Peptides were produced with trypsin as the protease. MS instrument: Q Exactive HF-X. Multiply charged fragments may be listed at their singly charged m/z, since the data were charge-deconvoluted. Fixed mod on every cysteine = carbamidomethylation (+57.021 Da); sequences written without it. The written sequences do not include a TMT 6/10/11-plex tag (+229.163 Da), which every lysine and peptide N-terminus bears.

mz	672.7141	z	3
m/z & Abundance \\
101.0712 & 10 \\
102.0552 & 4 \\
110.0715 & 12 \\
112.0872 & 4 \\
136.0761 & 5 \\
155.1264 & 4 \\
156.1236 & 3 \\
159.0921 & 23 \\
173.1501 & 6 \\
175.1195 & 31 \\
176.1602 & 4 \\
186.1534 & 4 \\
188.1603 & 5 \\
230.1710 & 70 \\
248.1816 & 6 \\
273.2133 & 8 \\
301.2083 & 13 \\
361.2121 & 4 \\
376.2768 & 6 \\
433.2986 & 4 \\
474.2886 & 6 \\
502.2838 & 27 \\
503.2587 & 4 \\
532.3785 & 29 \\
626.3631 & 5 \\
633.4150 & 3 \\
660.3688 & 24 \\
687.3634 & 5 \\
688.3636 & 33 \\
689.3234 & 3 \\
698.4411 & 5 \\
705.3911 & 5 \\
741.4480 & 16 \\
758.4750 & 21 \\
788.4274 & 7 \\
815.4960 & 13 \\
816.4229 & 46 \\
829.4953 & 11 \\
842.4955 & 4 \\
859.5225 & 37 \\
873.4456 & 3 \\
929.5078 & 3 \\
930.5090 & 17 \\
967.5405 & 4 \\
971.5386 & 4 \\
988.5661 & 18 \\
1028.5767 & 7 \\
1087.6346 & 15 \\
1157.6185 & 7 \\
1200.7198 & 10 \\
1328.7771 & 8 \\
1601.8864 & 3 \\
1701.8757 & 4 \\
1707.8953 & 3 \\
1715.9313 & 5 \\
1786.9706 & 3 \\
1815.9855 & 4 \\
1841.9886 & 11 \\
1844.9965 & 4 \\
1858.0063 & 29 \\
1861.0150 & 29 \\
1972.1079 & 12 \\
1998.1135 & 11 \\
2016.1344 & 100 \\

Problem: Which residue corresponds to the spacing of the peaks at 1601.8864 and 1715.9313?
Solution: Gap 114.0449: asparagine (N), residue mass 114.0429.

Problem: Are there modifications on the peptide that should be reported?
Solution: No, none to report.

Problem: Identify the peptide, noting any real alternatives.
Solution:
#1 ANSWQLVETPEKR [99%]

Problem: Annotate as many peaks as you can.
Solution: 101.0712 Q immonium, 102.0552 E immonium, 112.0872 R-NH3 immonium, 159.0921 W immonium, 175.1195 y1, 230.1710 tag ion, 273.2133 a1, 301.2083 b1, 474.2886 a3, 502.2838 b3, 532.3785 y2, 660.3688 a4, 688.3636 b4, 741.4480 y4-NH3, 758.4750 y4, 788.4274 a5, 816.4229 b5, 842.4955 y5-NH3, 859.5225 y5, 929.5078 b6, 971.5386 y6-NH3, 988.5661 y6, 1028.5767 b7, 1087.6346 y7, 1157.6185 b8, 1200.7198 y8, 1328.7771 y9, 1601.8864 y11, 1715.9313 y12, 2016.1344 p

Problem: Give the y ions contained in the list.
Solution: y1, y2, y4, y5, y6, y7, y8, y9, y11 and y12.